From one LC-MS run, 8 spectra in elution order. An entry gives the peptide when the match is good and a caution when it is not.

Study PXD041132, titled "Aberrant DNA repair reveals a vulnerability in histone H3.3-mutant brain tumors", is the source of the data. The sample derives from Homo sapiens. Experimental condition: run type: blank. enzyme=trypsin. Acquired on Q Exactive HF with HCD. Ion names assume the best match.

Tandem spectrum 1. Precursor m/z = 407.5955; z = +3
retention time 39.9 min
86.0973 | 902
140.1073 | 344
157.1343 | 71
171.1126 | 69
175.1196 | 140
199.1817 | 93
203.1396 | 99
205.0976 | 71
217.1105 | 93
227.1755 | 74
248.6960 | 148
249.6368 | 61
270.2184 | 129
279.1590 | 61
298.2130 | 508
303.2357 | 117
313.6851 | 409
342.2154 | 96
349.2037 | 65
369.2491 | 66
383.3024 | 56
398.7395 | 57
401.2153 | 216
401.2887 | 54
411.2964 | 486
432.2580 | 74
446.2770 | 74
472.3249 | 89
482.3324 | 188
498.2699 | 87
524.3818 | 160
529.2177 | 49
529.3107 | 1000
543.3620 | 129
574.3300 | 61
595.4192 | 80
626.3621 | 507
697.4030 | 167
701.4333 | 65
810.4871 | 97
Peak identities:
432.2580 → y3+ +ERK
529.3107 → y4+ +P
626.3621 → y5+ +P
313.6851 → y5++
697.4030 → y6+ +A
349.2037 → y6++
810.4871 → y7+ +I
298.2130 → b2+ +IK(prop)
411.2964 → b3+ +I
524.3818 → b4+ +I
595.4192 → b5+ +A
270.2184 → a2+
383.3024 → a3+
199.1817 → int(II-CO)
227.1755 → int(II)
482.3324 → int(K(prop)IIA)
86.0973 → immonium L/I
Match: IK(prop)IIAPPERK
Confidence in the match: 85%
Monoisotopic mass: 1219.7652 Da
Neutral mass: 1219.765 Da

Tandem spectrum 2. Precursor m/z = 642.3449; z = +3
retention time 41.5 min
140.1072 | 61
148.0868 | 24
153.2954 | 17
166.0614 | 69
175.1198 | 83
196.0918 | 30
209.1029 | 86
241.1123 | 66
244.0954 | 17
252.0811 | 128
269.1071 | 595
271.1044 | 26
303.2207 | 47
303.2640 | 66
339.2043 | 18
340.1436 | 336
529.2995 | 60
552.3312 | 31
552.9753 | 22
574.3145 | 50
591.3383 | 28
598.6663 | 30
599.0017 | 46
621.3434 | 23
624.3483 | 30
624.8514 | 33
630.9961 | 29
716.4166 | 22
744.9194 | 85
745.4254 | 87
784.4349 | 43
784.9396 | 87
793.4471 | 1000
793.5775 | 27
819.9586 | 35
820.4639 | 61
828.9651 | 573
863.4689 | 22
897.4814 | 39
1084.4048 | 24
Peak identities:
175.1198 → y1+ +R
591.3383 → y4+ +PYR
624.3483 → y11++
744.9194 → y13++ +GK(prop)
793.4471 → y14++ +P
529.2995 → y14+++
828.9651 → y15++ +A
552.9753 → y15+++
598.6663 → y16+++ +H
269.1071 → b2+ +MH
340.1436 → b3+ +A
574.3145 → y4-NH3+
784.4349 → y14-H2O++
784.9396 → y14-NH3++
819.9586 → y15-H2O++
241.1123 → a2+
209.1029 → int(HA)
339.2043 → int(PGK(prop))
599.0017 → y16+++ M+1
624.8514 → y11++ M+1
745.4254 → y13++ M+1
820.4639 → y15-H2O++ M+1
Match: MHAPGK(prop)GLSQSALPYRR
Confidence in the match: 90%
Monoisotopic mass: 1924.0101 Da
Neutral mass: 1924.013 Da

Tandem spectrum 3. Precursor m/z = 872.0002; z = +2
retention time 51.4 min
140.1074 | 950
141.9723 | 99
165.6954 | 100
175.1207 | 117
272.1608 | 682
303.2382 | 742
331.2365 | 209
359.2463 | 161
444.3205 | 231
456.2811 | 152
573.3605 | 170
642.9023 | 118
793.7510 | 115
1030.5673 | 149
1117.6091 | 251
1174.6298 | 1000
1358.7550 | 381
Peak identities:
331.2365 → y2+ +K(prop)K
444.3205 → y3+ +L
573.3605 → y4+ +E
1030.5673 → y9+
1117.6091 → y10+ +S
1174.6298 → y11+ +G
1358.7550 → y12+ +K(prop)
272.1608 → b3+ +TGL
Match: TGLIK(prop)GSGTAEVELK(prop)K
Confidence in the match: 85%
Monoisotopic mass: 1741.9826 Da
Neutral mass: 1741.986 Da

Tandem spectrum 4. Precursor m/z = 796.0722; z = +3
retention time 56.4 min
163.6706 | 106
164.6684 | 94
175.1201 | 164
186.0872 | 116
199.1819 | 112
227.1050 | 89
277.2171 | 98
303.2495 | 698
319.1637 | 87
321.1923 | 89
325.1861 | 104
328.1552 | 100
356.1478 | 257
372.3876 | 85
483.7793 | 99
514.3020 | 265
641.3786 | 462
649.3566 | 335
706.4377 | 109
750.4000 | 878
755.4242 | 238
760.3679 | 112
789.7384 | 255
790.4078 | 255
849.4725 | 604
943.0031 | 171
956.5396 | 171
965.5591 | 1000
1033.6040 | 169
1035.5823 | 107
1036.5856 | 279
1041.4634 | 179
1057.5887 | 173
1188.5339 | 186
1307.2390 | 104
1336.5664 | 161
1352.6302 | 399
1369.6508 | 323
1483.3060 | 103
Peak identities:
649.3566 → y7+
325.1861 → y7++
750.4000 → y8+ +T
849.4725 → y9+ +V
1033.6040 → y10+ +K(prop)
186.0872 → b2+ +QG
1352.6302 → b12+
1041.4634 → b10-NH3+
1188.5339 → b11-NH3+
760.3679 → b13-NH3++
789.7384 → parent-H2O+++
Match: QGSTQGRLDDFFK(prop)VTGSLSSAK selected as M+1
Confidence in the match: 40%
Neutral mass: 2385.195 Da (M+1 peak)

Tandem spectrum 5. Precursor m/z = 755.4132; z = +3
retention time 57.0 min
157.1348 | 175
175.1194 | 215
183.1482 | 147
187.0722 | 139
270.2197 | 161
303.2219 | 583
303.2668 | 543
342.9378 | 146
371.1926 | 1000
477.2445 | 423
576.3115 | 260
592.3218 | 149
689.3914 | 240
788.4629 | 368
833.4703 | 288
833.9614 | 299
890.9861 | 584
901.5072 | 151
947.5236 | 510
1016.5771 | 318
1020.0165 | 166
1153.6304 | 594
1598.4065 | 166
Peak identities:
175.1194 → y1+ +R
477.2445 → y5+
576.3115 → y6+ +V
689.3914 → y7+ +L
788.4629 → y8+ +V
1016.5771 → y10+ +DI
1153.6304 → y11+ +H
833.4703 → y15++
890.9861 → y16++ +D
947.5236 → y17++ +L
187.0722 → b2+ +DA
371.1926 → b3+ +K(prop)
Match: DAK(prop)LDK(prop)SQIHDIVLVGGSTR
Confidence in the match: 90%
Monoisotopic mass: 2263.2172 Da
Neutral mass: 2263.218 Da

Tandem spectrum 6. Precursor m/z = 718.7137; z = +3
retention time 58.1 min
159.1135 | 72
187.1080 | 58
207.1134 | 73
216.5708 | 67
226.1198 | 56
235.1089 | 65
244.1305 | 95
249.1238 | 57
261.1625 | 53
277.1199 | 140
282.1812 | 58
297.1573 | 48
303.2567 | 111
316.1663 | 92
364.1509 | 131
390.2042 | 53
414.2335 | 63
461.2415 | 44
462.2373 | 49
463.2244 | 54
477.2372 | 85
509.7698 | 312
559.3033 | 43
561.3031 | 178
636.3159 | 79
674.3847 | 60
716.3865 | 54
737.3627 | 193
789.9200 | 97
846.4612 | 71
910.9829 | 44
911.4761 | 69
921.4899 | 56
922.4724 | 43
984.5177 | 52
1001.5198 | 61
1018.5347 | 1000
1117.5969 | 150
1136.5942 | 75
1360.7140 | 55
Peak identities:
636.3159 → y5+
737.3627 → y6+ +T
921.4899 → y7+ +K(prop)
461.2415 → y7++
1018.5347 → y8+ +P
509.7698 → y8++
1117.5969 → y9+ +V
559.3033 → y9++
1360.7140 → y11+ +DK
716.3865 → y12++ +A
789.9200 → y13++ +F
846.4612 → y14++ +L
910.9829 → y15++ +E
984.5177 → y16++ +F
187.1080 → b2+ +VS
463.2244 → b4+ +FE
1136.5942 → b10+
1001.5198 → y8-NH3+
316.1663 → b3-H2O+
159.1135 → a2+
207.1134 → int(SF-CO)
235.1089 → int(SF)
244.1305 → int(DK)
249.1238 → int(FE-CO)
261.1625 → int(LF)
277.1199 → int(FE)
282.1812 → int(PK(prop))
364.1509 → int(SFE)
390.2042 → int(FEL)
414.2335 → int(ADKV)
462.2373 → int(FADK)
477.2372 → int(SFEL)
Match: VSFELFADKVPK(prop)TAENFR
Confidence in the match: 90%
Monoisotopic mass: 2153.1157 Da
Neutral mass: 2153.119 Da

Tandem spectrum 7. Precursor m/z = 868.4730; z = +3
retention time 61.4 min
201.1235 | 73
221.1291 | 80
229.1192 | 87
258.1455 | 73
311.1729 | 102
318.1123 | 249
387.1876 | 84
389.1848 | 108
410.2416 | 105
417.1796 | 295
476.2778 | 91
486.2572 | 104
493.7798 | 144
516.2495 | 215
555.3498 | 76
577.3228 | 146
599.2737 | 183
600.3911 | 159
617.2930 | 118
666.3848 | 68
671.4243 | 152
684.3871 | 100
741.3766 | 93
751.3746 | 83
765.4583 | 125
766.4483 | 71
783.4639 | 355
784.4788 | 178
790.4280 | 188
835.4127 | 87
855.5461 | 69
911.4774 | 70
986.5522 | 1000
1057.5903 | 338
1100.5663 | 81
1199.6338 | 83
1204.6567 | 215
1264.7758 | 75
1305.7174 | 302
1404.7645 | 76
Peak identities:
577.3228 → y5+
790.4280 → y7+ +NV
986.5522 → y9+ +PV
493.7798 → y9++
1057.5903 → y10+ +A
1204.6567 → y11+ +F
1305.7174 → y12+ +T
1404.7645 → y13+ +V
229.1192 → b2+ +VE
387.1876 → b4+ +TG
486.2572 → b5+ +V
1100.5663 → b10+
1199.6338 → b11+ +V
201.1235 → a2+
258.1455 → int(TGV)
311.1729 → int(PVN)
410.2416 → int(PVNV)
Match: VETGVLK(lac)PGM(ox)VVTFAPVNVTTEVK
Confidence in the match: 65%
Neutral mass: 2602.397 Da

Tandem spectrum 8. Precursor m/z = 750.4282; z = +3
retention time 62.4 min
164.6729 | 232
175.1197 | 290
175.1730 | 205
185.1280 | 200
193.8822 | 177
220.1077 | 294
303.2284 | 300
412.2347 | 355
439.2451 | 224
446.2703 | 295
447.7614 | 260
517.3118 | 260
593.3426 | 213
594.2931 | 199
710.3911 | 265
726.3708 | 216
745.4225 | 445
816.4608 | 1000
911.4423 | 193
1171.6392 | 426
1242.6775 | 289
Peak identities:
175.1197 → y1+ +R
446.2703 → y3+ +SK(prop)
517.3118 → y4+ +A
745.4225 → y6+ +DL
816.4608 → y7+ +A
1171.6392 → y10+ +GNK(prop)
1242.6775 → y11+ +A
710.3911 → b7+
594.2931 → b6-NH3+
185.1280 → int(IA)
Match: QASPNIVIALAGNK(prop)ADLASK(prop)R
Confidence in the match: 40%
Neutral mass: 2248.263 Da